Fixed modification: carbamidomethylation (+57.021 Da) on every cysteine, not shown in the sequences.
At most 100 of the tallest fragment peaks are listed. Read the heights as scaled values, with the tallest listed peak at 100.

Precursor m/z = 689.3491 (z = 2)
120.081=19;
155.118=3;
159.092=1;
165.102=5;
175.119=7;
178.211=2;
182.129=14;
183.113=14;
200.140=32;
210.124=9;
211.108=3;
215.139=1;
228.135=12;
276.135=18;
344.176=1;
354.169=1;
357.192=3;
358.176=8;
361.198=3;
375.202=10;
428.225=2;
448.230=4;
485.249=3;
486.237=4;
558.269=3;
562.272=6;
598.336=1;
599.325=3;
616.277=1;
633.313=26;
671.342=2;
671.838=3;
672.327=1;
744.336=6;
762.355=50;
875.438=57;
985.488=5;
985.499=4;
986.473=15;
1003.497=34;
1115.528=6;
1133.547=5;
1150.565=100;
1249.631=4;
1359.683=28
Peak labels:
120.081,imm. F
159.092,imm. W
175.119,y1
200.140,a2
210.124,b2-H2O
211.108,b2-NH3
228.135,b2
276.135,FQ internal
344.176,y2-NH3
357.192,b3-H2O
358.176,b3-NH3
361.198,y2
375.202,b3
448.230,y3
485.249,b4-H2O
486.237,b4-NH3
562.272,y4
598.336,b5-H2O
599.325,b5-NH3
633.313,y5
744.336,y6-H2O
762.355,y6
875.438,y7
985.488,y8-H2O
986.473,y8-NH3
1003.497,y8
1133.547,y9-NH3
1150.565,y9
1249.631,y10
Candidate peptides: {"QVFQLEANSWR": "99%"}
Formula: C62H92N18O18 | Theoretical neutral mass: 1376.6837 Da | Precursor mass error: -0.0 ppm | Intensity explained: 83% | Bond coverage: 10 of 10 | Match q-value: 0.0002

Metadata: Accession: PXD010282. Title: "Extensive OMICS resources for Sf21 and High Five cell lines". The study's record names Spodoptera frugiperda and Trichoplusia ni. Recorded for this sample: strain: High Five; material: cells; extract: tryptic peptides, high pH reversed-phase prefractionated; method: MaxQuant Andromeda peak list, HCD FTMS. Digestion enzyme: trypsin. The peak lists were processed by MaxQuant, which moves fragments of known charge to their 1+ m/z.